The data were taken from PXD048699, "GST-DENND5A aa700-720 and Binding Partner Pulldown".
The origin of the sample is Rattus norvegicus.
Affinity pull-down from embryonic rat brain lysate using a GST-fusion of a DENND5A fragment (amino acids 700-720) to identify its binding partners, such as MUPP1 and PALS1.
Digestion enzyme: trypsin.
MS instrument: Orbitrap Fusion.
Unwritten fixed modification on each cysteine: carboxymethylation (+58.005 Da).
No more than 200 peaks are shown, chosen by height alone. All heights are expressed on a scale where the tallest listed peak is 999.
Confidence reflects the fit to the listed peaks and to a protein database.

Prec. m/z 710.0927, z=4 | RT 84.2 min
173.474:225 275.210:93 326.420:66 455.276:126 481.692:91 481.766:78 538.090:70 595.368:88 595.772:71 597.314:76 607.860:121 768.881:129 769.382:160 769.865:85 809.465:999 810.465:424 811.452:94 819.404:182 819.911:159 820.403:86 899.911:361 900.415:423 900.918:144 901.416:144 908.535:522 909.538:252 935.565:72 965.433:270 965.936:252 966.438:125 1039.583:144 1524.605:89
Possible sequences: no reliable match